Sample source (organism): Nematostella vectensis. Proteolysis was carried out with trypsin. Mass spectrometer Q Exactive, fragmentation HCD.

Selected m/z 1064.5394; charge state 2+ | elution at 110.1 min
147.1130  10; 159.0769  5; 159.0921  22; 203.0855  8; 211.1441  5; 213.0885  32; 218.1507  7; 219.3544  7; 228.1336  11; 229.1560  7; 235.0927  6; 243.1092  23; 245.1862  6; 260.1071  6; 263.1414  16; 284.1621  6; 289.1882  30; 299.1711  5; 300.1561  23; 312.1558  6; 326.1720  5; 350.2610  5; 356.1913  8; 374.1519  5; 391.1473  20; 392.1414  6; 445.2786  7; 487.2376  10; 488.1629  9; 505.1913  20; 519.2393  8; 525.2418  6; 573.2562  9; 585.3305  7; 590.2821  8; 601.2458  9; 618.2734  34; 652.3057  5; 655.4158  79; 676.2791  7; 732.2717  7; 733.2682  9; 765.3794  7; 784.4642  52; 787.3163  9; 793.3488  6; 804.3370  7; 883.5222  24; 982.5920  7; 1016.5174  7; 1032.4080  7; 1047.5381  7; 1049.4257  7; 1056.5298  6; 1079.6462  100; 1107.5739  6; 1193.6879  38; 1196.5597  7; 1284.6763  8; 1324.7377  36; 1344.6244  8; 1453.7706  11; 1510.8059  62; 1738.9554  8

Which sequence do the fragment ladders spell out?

Precursor at m/z 1064.5394 and 2+, hence neutral mass 2127.064 Da.

y ladder, starting at 19.018 for water plus a proton, read from the C-terminus:
y1 147.1130: +128.0952 = K
y2 218.1507: +71.0377 = A
y3 289.1882: +71.0375 = A
y 445.2786: +156.0904 = a gap that could be R, or G + V
y 655.4158: +210.1372 = a gap that could be L/I + P
y 784.4642: +129.0484 = E
y 883.5222: +99.0580 = V
y 982.5920: +99.0698 = V
y 1079.6462: +97.0542 = P
y 1193.6879: +114.0417 = N
y 1324.7377: +131.0498 = M
y 1453.7706: +129.0329 = E
y 1510.8059: +57.0353 = G
The whole peptide (MH+) lies 617.27 above the last y ion, matching an unread stretch

b ladder, read from the N-terminal end, beginning with a proton (1.007):
b 391.1473: +390.1400 = an unread stretch
b 505.1913: +114.0440 = N
b 618.2734: +113.0821 = L/I
b 804.3370: +186.0636 = a gap that could be W, or A + D, or E + G
b 1049.4257: +245.0887 = a gap that could be M + N
b 1344.6244: +295.1987 = an unread stretch

Together the steps give {390.1400}NLGEMNPVVE{210.1372}{156.0904}AAK, with each open stretch written as its mass. Mass does not tell L from I, so L stands for either.

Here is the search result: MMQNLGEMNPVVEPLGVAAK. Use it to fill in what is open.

390.1400: MMQ, 390.140 by calculation
210.1372: PL, 210.137 by calculation
156.0904: GV, 156.090 by calculation
The whole peptide comes to 2127.053 Da, against 2127.064 measured.

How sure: 99%
Peaks accounted for: 1079.6462 (y11) | 655.4158 (y7) | 1510.8059 (y15) | 784.4642 (y8) | 1193.6879 (y12) | 1324.7377 (y13) | 618.2734 (b5) | 289.1882 (y3) | 883.5222 (y9) | 243.1092 (internal QN) | 300.1561 (internal LGE) | 505.1913 (b4) | 391.1473 (b3) | 1453.7706 (y14) | 228.1336 (internal NL) | 147.1130 (y1) | 487.2376 (internal MQNL) | 601.2458 (b5-NH3) | 787.3163 (b7-NH3) | 488.1629 (b4-NH3) | 590.2821 (a5) | 356.1913 (internal QNL) | 1344.6244 (b12) | 982.5920 (y10) | 1049.4257 (b9) | 218.1507 (y2) | 1032.4080 (b9-NH3) | 445.2786 (y5) | 804.3370 (b7) | 260.1071 (internal MQ) | 235.0927 (a2) | 211.1441 (internal PL) | 374.1519 (internal MQN) | 326.1720 (internal VEP) | 299.1711 (internal GVAA)